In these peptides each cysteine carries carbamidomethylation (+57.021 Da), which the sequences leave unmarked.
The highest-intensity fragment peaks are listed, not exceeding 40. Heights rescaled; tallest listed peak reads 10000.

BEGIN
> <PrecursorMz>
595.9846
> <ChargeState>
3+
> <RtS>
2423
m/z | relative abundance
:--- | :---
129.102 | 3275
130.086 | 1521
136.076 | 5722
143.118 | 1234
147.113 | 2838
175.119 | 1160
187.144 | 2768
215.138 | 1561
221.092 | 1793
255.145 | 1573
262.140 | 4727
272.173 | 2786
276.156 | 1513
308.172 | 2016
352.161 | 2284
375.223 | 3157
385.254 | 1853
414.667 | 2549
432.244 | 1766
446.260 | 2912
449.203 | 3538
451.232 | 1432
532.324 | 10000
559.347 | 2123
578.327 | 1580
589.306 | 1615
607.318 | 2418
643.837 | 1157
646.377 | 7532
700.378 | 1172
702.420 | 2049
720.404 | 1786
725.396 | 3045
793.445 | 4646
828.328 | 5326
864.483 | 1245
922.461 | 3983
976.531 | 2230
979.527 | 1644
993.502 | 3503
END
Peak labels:
147.113: y(1) +K
276.156: y(2) +E
375.223: y(3) +V
446.260: y(4) +A
559.347: y(5) +I
646.377: y(6) +S
793.445: y(7) +F
864.483: y(8) +A
308.172: b(3) +GIH
607.318: b(6) +PTT
720.404: b(7) +I
922.461: b(9) +SD
993.502: b(10) +A
129.102: y(1)-H2O
130.086: y(1)-NH3
589.306: b(6)-H2O
143.118: a(2)
187.144: int. TI-CO
215.138: int. TI
Best candidate: GIHPTTISDAFSIAVEK
P(correct): 99%
Other possibilities: none found
Modifications: none
Precursor mass error: +0.6 ppm

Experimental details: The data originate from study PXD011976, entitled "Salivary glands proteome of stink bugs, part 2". The sample material stems from Nezara viridula. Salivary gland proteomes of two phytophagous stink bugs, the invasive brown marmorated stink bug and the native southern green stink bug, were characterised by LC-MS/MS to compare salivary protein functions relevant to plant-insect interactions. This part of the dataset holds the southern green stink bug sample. Conditions of this sample: material: salivary glands; sex and stage: mature female; extract: soluble protein extract, trypsin digest. Enzymatic digestion was performed using trypsin. Analysis was carried out on Q Exactive Plus.